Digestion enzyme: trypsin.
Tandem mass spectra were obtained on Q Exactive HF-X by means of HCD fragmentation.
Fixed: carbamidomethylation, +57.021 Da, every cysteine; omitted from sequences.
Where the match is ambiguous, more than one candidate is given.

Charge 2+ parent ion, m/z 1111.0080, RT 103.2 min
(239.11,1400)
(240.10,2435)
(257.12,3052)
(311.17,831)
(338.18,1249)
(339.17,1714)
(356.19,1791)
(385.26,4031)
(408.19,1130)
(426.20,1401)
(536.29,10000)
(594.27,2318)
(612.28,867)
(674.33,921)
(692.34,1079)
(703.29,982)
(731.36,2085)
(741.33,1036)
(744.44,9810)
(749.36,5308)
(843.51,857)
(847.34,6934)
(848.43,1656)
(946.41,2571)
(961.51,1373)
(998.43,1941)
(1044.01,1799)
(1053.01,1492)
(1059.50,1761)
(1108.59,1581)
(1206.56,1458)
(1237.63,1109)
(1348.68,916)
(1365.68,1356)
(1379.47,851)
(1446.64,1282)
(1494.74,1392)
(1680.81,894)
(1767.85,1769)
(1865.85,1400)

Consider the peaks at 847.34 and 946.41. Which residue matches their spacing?
It works out to 99.07, which fits valine (V) (residue mass 99.07).

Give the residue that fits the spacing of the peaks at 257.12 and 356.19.
Gap: 99.07 | Match: valine (V) | Residue mass: 99.07

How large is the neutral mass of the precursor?
2220.001 Da [(m/z − 1.00728) × 2].

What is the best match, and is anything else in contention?
QQVSWEQEFLVGSS[+79.9663]PGGSGR[+6.0201]
Assignment confidence: near certain, 98%

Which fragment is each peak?
536.29: y6, 847.34: y9, 749.36: y9-H3PO4, 257.12: b2, 946.41: y10, 240.10: b2-NH3, 998.43: b8-NH3, 356.19: b3, 1767.85: y17-H3PO4, 1059.50: y11, 339.17: b3-NH3, 848.43: y10-H3PO4, 1108.59: y12-H3PO4, 1206.56: y12, 426.20: b4-NH3, 239.11: b2-H2O, 1494.74: y15-H3PO4, 961.51: y11-H3PO4, 1365.68: y14-H3PO4, 1446.64: y14-NH3, 338.18: b3-H2O, 1237.63: y13-H3PO4, 692.34: y8-H3PO4, 741.33: b6-NH3, 703.29: y7, 1680.81: y16-H3PO4, 612.28: b5-NH3

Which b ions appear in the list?
b2 and b3.